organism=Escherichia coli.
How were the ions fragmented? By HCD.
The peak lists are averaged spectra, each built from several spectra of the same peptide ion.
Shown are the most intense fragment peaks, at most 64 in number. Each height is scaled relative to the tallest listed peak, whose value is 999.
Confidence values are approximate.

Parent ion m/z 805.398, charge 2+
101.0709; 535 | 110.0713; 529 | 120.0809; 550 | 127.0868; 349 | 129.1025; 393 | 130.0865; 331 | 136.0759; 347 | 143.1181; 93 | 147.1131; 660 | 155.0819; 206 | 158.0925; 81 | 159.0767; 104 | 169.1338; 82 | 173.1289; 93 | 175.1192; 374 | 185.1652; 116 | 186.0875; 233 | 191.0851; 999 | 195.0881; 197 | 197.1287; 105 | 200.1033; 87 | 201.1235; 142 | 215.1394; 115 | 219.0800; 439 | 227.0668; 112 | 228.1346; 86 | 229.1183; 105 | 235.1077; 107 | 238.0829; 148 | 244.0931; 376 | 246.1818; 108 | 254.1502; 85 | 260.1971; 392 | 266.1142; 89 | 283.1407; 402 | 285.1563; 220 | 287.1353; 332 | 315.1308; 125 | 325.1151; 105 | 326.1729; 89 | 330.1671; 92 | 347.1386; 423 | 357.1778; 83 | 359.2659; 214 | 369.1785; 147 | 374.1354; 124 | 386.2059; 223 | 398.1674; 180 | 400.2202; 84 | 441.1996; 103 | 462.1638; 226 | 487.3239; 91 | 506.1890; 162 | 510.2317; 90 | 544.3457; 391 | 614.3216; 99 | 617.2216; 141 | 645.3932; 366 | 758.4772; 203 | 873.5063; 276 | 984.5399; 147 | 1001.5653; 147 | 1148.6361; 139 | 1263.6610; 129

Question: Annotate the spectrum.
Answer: 101.07 = imm Q | 120.08 = imm F | 129.10 = y1-18 | 130.09 = y1-17 | 147.11 = y1 | 155.08 = b2-64 | 158.09 = internal GQ-28 | 159.08 = internal TG | 186.09 = internal GQ | 191.09 = a2 | 197.13 = internal LT-18 | 200.10 = internal AQ | 201.12 = internal DL-28 | 215.14 = internal LT | 219.08 = b2 | 228.13 = internal QV | 229.12 = internal DL | 244.09 = internal QD | 260.20 = y2 | 283.14 = b3-64 | 285.16 = internal GQV | 287.14 = internal TGQ | 315.13 = internal AQD | 330.17 = internal DLT | 347.14 = b3 | 357.18 = internal QDL | 359.27 = y3 | 386.21 = internal TGQV | 398.17 = b4-64 | 400.22 = internal LTGQ | 462.16 = b4 | 487.32 = y4 | 506.19 = internal DFQD | 544.35 = y5 | 645.39 = y6 | 758.48 = y7 | 873.51 = y8 | 984.54 = y9-17 | 1001.57 = y9 | 1148.64 = y10 | 1263.66 = y11

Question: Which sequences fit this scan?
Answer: {"M(+15.99)AQDFQDLTGQVIK": "99%"}

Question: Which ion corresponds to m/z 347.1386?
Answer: m/z 347.1386 is b3: the first 3 residues (MAQ), charge 1+.

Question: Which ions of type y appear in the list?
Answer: y1, y2, y3, y4, y5, y6, y7, y8, y9, y10 and y11.

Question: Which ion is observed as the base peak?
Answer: It is a2 at m/z 191.0851: the first 2 residues (MA), charge 1+, minus CO.

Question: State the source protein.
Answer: Protein phosphatase CheZ (cheZ, P0A9H9), residues 137 to 150.